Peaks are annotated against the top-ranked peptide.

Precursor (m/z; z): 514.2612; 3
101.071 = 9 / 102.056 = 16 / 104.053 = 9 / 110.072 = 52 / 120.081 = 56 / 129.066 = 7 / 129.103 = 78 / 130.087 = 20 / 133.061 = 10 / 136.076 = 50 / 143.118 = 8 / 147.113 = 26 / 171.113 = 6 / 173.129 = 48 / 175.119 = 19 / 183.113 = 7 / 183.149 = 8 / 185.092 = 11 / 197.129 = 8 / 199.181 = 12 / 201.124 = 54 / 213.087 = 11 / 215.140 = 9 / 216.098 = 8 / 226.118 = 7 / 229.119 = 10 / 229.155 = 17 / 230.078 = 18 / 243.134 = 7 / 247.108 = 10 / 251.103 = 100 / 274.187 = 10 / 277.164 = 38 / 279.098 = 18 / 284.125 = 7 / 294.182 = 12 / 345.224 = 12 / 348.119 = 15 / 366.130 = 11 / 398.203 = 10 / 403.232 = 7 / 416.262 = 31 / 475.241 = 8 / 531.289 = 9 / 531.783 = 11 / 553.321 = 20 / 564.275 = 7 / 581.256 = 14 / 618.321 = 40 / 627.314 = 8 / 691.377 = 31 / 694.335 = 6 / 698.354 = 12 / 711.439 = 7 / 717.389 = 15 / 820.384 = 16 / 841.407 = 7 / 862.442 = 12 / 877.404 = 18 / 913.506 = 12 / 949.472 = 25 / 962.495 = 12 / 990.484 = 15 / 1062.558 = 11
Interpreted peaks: [(147.113, "y1 +K"), (294.182, "y2 +F"), (691.377, "y6"), (862.442, "y8 +GN"), (949.472, "y9 +S"), (475.241, "y9^2"), (1062.558, "y10 +I"), (531.783, "y10^2"), (279.098, "b2 +DY"), (366.130, "b3 +S"), (129.103, "y1-H2O"), (130.087, "y1-NH3"), (348.119, "b3-H2O"), (251.103, "a2"), (398.203, "internal-PGDK"), (120.081, "imm. F"), (136.076, "imm. Y")]
Candidate: DYSIISGNPGDKFK (confidence 99%)
Modifications: none; Molecular formula: C69H105N17O23; Calculated monoisotopic mass: 1539.7569 Da; Matched intensity: 41%; Cleavages seen: 8 of 13; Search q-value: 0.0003; From protein: Protocadherin-like protein (LOC116305383, A0A6P8IZC5); Residues: 1947-1960; Observed mass: 1539.762 Da; Termini: one end was not made by the enzyme; Residues whose order the peaks leave open: D1-Y2, G7-N8, P9-K12

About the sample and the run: The sample is from Actinia fragacea. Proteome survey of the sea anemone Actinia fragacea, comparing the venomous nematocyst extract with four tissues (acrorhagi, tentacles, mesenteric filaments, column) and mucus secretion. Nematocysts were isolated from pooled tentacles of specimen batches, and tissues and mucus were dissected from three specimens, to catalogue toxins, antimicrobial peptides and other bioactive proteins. Conditions of this sample: extract: SDT buffer protein extract, trypsin digest. Proteolysis was carried out with trypsin. Run on Q Exactive HF, fragmented with HCD.